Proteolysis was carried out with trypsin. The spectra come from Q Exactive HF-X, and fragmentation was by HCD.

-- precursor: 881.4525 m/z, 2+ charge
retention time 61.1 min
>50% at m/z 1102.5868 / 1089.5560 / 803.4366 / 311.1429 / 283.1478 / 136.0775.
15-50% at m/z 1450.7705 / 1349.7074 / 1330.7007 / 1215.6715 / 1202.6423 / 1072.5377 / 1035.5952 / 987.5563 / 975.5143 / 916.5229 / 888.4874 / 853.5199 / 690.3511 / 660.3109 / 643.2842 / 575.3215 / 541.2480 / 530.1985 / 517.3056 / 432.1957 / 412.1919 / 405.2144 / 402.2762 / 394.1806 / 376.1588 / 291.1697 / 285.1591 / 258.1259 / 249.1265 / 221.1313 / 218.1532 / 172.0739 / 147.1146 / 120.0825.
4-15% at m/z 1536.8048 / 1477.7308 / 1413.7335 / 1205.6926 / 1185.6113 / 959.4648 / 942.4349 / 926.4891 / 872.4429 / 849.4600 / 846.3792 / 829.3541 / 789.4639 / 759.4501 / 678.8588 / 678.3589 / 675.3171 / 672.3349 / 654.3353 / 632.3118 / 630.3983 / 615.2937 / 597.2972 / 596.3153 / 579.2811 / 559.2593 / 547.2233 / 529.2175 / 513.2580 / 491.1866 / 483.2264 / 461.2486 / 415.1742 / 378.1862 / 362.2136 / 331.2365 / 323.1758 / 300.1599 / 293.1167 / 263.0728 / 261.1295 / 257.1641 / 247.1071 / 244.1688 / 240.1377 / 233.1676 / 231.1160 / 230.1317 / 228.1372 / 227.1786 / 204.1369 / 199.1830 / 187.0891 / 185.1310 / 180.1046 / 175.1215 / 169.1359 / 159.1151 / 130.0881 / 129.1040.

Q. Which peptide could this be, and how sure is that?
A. GNLM(ox)DIDAIIDGLNSGK (firm)

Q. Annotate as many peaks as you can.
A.
* 129.1040 = y1-H2O
* 130.0881 = y1-NH3
* 147.1146 = y1
* 172.0739 = b2
* 204.1369 = y2
* 257.1641 = a3
* 285.1591 = b3
* 291.1697 = y3
* 300.1599 = int. IDA
* 376.1588 = int. LM(ox)D
* 405.2144 = y4
* 415.1742 = b4-NH3
* 432.1957 = b4
* 483.2264 = b5-CH4SO
* 491.1866 = int. M(ox)DID
* 529.2175 = b5-H2O
* 530.1985 = b5-NH3
* 547.2233 = b5
* 575.3215 = y6
* 596.3153 = b6-CH4SO
* 632.3118 = a6
* 643.2842 = b6-NH3
* 660.3109 = b6
* 672.3349 = y7-H2O
* 690.3511 = y7
* 803.4366 = y8
* 829.3541 = b8-NH3
* 846.3792 = b8
* 872.4429 = p-H2O^2+
* 916.5229 = y9
* 942.4349 = b9-NH3
* 959.4648 = b9
* 987.5563 = y10
* 1072.5377 = b10
* 1102.5868 = y11
* 1215.6715 = y12
* 1330.7007 = y13
* 1413.7335 = y14-CH4SO
* 1477.7308 = y14

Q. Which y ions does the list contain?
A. y1, y2, y3, y4, y6, y7, y8, y9, y10, y11, y12, y13 and y14.